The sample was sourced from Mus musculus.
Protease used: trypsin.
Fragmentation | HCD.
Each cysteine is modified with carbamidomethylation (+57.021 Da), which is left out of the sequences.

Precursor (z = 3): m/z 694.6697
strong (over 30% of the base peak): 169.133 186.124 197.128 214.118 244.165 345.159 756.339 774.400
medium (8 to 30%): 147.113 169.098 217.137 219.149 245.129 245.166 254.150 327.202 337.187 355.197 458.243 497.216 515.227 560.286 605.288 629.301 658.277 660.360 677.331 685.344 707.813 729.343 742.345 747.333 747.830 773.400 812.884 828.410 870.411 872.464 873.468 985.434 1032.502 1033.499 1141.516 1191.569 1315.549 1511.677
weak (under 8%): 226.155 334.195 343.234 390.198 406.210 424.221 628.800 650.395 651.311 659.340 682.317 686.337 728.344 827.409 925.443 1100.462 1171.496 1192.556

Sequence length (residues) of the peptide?
The peptide is 20 residues long.

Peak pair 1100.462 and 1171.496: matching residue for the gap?
Difference 71.034, in line with alanine (A) (residue mass 71.037).

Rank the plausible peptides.
NVMLLPVGSADDGAHSQNEK [0.99]

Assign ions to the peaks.
756.339,y15++
186.124,a2
214.118,b2
345.159,b3
169.133,int PV-CO
197.128,int PV
1315.549,y13
658.277,y13++
458.243,b4
254.150,int PVG
812.884,y16++
245.129,int ML
870.411,y8
605.288,y5
747.830,y15-NH3++
747.333,y15-H2O++
217.137,int ML-CO
1511.677,y15
742.345,y6
147.113,y1
707.813,y14++
985.434,y9
1171.496,y11
1100.462,y10
390.198,y3

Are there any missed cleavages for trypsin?
The peptide contains none.

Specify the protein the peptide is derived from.
Cytosolic non-specific dipeptidase (Cndp2, Q9D1A2), residues 431 to 450.

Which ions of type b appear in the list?
b2, b3 and b4.

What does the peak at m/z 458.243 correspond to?
m/z 458.243 = b4; the first 4 residues (NVML), charge 1+.